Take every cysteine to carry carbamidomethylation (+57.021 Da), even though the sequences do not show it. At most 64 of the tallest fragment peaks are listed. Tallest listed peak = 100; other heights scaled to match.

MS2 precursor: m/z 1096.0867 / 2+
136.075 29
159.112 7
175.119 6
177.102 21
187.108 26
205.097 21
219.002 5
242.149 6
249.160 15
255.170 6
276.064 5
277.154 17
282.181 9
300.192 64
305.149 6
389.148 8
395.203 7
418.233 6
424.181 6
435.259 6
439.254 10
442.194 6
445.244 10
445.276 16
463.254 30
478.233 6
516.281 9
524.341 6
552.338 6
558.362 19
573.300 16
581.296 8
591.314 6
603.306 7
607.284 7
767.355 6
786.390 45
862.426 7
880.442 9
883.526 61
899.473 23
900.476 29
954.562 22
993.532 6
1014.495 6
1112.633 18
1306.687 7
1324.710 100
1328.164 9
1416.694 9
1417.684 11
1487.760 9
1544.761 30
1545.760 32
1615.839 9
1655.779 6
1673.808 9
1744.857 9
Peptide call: SVLYIAGYPDGTAPEVLLQGK
Est. probability: 99%
Modified residues: none | Molecular formula: C101H159N23O31 | Theoretical neutral mass: 2190.1572 Da | Intensity explained: 54% | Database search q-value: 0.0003 | Taxon: Cajanus cajan | Neutral mass: 2190.159 Da
Fragment annotation:
mz,ion
136.075,Imm-Y
159.112,a2
187.108,b2
242.149,internal LQ
249.160,internal LY-CO
277.154,internal LY
282.181,b3-H2O
300.192,b3
435.259,a4
439.254,internal PEVL
442.194,internal PDGTA
445.244,b4-H2O
445.276,y4
463.254,b4
552.338,internal PEVLL
558.362,y5
883.526,y8
954.562,y9
1112.633,y11
1324.710,y13
1487.760,y14
1615.839,y16

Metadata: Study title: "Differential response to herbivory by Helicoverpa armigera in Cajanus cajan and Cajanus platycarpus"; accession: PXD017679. The sample was prepared from Cajanus cajan. The sample: material: leaf. Digestion of the proteins employed trypsin. Analysis was carried out on Q Exactive HF.